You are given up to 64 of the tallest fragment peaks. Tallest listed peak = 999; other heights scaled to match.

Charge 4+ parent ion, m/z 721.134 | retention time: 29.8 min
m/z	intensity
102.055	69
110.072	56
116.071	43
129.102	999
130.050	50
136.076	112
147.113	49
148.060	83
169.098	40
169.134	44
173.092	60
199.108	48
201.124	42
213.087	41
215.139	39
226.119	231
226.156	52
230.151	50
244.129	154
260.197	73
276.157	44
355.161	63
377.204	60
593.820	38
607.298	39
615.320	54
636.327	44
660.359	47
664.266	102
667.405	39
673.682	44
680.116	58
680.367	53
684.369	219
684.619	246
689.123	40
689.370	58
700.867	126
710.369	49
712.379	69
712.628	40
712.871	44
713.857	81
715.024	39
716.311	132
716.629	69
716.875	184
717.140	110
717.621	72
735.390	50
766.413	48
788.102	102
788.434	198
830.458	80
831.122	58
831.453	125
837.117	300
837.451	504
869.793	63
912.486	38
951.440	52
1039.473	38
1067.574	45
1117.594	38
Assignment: (ac)-SDKPDMTEIARFDKTKLKKTETKE, probability 80%; alternatively SDK(ac)PDMTEIARFDKTKLKKTETKE, probability 10%
From protein: Thymosin beta (A0A8T9JBE4)
Observed mass: 2880.507 Da
Identified fragments (first sequence): 148.060 = y1 | 276.157 = y2 | 377.204 = y3 | 607.298 = y5 | 735.390 = y6 | 667.405 = y11 2+ | 766.413 = y19 3+ | 837.117 = y21 3+ | 130.050 = b1 | 673.682 = b17 3+ | 355.161 = b3-H2O | 102.055 = a1 | 716.629 = prec-H2O 4+ | 716.875 = prec-NH3 4+ | 837.451 = y21 3+ 13C

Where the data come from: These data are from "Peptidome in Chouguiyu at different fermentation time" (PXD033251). The biological material was derived from Siniperca chuatsi. The sample: material: fermented fish (Chouguiyu); treatment: spontaneous fermentation; time: 8 days fermentation; extract: peptide extract (0.01 M HCl, ethanol deproteinised). Protease: none. The peptide ions were fragmented by HCD; the mass spectrometer was Q Exactive HF.